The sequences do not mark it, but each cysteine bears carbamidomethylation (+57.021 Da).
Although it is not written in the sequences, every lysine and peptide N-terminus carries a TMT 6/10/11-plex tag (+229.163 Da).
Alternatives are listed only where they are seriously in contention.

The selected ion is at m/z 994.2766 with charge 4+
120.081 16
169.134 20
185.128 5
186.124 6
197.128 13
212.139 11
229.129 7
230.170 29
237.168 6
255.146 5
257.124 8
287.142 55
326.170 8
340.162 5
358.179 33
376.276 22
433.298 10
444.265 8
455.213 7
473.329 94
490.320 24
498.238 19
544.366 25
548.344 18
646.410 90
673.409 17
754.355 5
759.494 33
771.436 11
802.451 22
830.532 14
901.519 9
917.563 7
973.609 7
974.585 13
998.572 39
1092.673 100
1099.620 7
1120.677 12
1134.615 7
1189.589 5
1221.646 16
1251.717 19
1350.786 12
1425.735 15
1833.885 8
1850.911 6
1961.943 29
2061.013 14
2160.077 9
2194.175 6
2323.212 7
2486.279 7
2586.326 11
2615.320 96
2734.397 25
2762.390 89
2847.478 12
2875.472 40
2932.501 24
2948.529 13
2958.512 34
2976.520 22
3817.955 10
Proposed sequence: VDKATFMVGSYGPRPEEYEFLTPVEEAPK
How sure: 0.99
Mods: only the fixed ones
Formula: C174[13C]12H284N37[15N]3O53S
Theoretical neutral mass: 3973.0792 Da
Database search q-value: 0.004
Organism: Homo sapiens
Order not fixed by the main ion series: V1-D2, K3-T5, G9-E16
Fragment ions:
- y1+, 376.276
- y2+, 473.329
- y2++, 237.168
- y3+, 544.366
- y4+, 673.409
- y5+, 802.451
- y6+, 901.519
- y7+, 998.572
- y8+, 1099.620
- b2+, 444.265
- b5+, 973.609
- b6+, 1120.677
- b7+, 1251.717
- b8+, 1350.786
- b16+, 2194.175
- b17+, 2323.212
- b18+, 2486.279
- b19+, 2615.320
- b20+, 2762.390
- b21+, 2875.472
- b22+, 2976.520
- b22-H2O+, 2958.512
- a20+, 2734.397
- a21+, 2847.478
- a22+, 2948.529
- int(PV-CO), 169.134
- int(PV), 197.128
- int(PVE), 326.170
- int(PVEE), 455.213
- imm. F, 120.081
- whole tag, 230.170

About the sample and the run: The sample material stems from Homo sapiens. Sample conditions: material: esophageal biopsy; multiplexed: Barrett's esophagus, paired adjacent normal and non-Barrett's control biopsies. Proteolysis: trypsin. Instrument: Q Exactive HF-X. Multiply charged fragments may be listed at their singly charged m/z, since the data were charge-deconvoluted.